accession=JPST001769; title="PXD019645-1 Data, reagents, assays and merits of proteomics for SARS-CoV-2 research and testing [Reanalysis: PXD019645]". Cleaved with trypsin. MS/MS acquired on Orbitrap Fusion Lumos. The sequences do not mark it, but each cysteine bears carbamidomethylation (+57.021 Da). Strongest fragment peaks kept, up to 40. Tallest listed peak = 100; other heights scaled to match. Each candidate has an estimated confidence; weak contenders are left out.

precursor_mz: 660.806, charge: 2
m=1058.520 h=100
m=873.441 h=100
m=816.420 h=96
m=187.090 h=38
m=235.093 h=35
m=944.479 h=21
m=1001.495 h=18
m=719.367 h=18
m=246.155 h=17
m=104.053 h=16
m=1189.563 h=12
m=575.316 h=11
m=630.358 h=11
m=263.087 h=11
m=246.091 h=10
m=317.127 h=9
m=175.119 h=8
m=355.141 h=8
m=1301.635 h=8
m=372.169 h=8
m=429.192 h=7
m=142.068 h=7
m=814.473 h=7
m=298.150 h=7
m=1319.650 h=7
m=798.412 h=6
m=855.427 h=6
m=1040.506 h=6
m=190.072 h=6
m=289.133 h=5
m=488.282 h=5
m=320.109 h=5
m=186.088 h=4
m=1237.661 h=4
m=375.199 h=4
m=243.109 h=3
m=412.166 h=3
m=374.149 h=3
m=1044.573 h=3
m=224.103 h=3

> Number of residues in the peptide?
14 amino acid residues.

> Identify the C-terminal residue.
R (arginine).

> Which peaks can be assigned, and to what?
1058.520 -> y12+, 873.441 -> y9+, 816.420 -> y8+, 235.093 -> a2+, 944.479 -> y10+, 1001.495 -> y11+, 719.367 -> y7+, 246.155 -> y2+, 104.053 -> immonium M, 1189.563 -> y13+, 575.316 -> y5+, 263.087 -> b2+, 246.091 -> int(MGG), 317.127 -> int(MGGA), 175.119 -> y1+, 798.412 -> y8-H2O+, 855.427 -> y9-H2O+, 1040.506 -> y12-H2O+, 488.282 -> y4+, 320.109 -> b3+, 186.088 -> int(GGA), 375.199 -> y3+, 243.109 -> int(GGAG)

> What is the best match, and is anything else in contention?
MMGGAGPGSSLEAR - 99%